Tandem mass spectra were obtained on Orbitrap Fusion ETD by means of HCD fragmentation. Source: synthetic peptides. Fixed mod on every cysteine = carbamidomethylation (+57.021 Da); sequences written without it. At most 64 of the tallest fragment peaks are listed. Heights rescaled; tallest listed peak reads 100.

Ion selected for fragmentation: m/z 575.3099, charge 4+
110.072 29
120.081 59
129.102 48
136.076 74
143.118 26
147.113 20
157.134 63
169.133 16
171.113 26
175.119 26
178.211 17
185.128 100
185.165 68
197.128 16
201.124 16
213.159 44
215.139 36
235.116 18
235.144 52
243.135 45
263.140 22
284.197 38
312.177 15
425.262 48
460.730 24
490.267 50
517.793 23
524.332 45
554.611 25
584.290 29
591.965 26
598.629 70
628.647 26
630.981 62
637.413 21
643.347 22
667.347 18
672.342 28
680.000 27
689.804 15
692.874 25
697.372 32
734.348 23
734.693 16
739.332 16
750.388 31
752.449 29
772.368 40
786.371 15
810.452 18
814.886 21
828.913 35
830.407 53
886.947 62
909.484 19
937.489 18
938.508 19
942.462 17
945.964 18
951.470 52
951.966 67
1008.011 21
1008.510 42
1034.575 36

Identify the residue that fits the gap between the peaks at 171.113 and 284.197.
Here the gap is 113.084, a match for leucine or isoleucine (L/I) with its residue mass of 113.084.

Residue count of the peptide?
Its length is 20 residues.

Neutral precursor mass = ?
2297.210 Da, calculated as (m/z − 1.00728) × 4.

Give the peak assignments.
{"175.119": "y1 +R", "312.177": "y2 +H", "425.262": "y3 +I", "524.332": "y4 +V", "637.413": "y5 +L", "752.449": "y6 +D", "1034.575": "y9 +PGQ", "517.793": "y9^2+", "643.347": "y11^2+ +HN", "692.874": "y12^2+ +V", "750.388": "y13^2+ +D", "830.407": "y14^2+ +C", "886.947": "y15^2+ +I", "1008.011": "y17^2+ +EL", "672.342": "y17^3+", "171.113": "b2 +AV", "284.197": "b3 +L", "143.118": "a2", "110.072": "H immonium", "1008.510": "y17^2+ M+1"}

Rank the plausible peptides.
* AVLELICDVHNPGQDLVIHR	good, 90%

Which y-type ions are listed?
y1, y2, y3, y4, y5, y6, y9, y11, y12, y13, y14, y15 and y17.

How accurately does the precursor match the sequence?
From the calculated m/z, 575.3060, an error of +6.7 ppm follows.